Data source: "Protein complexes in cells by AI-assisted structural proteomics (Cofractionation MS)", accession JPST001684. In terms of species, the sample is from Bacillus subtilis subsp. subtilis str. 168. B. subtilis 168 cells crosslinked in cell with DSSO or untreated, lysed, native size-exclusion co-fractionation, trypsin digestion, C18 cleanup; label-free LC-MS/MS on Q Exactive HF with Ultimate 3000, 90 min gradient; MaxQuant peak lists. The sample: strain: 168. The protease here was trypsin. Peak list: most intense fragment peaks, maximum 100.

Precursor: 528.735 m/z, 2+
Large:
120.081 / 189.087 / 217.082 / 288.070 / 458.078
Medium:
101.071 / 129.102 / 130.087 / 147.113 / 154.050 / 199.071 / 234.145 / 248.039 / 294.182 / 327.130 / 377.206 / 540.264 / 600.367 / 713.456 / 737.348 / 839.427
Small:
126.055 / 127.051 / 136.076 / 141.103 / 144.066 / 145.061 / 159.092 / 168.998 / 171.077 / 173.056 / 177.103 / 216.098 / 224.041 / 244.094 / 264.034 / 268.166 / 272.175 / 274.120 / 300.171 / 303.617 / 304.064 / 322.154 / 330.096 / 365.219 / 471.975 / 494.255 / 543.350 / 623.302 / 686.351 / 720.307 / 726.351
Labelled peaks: [(120.08, "immonium F"), (129.10, "y_1-H2O"), (130.09, "y_1-NH3"), (145.06, "a_2"), (147.11, "y_1"), (173.06, "b_2"), (294.18, "y_2"), (365.22, "y_3"), (623.30, "y_5"), (737.35, "y_6")]
Peptide matches:
#1 DGFNEEAFK, 99%
Modified residues: none | Calculated mass: 1055.4560 Da | Intensity explained: 31% | Bond coverage: 6 of 8 | Organism: Bacillus subtilis | Observed mass: 1055.455 Da